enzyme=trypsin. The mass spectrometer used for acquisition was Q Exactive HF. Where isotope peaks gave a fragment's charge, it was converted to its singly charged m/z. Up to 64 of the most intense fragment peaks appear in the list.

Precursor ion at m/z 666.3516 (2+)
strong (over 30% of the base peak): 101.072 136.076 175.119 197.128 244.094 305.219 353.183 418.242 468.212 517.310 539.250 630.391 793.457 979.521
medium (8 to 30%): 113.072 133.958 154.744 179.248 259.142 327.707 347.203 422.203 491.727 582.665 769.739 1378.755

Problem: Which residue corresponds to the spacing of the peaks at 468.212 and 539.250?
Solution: Observed difference: 71.038. Matching residue: alanine (A). Residue mass: 71.037.

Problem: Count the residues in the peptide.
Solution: Residues: 12.

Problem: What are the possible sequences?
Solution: (pyro)-QLQDAYIVAATR [0.99]

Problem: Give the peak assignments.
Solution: immonium Q (101.072) | immonium Y (136.076) | y1+ (175.119) | a2+ (197.128) | internal QD (244.094) | y2-NH3+ (259.142) | y3+ (347.203) | b3+ (353.183) | y4+ (418.242) | b4+ (468.212) | y5+ (517.310) | b5+ (539.250) | y6+ (630.391) | y7+ (793.457) | y9+ (979.521)

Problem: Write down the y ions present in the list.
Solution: y1, y3, y4, y5, y6, y7 and y9.

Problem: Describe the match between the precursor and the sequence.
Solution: The theoretical value, m/z 666.3513, yields a relative error of +0.4 ppm.

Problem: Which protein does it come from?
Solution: acetyl-CoA C-acyltransferase (E6A55_02335, A0AAE5ZC13), residues 4 to 15 (other genes whose proteins hold it: 1).

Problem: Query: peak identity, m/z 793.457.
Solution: The annotation at m/z 793.457 is y7+, which stands for the last 7 residues (YIVAATR), charge 1+.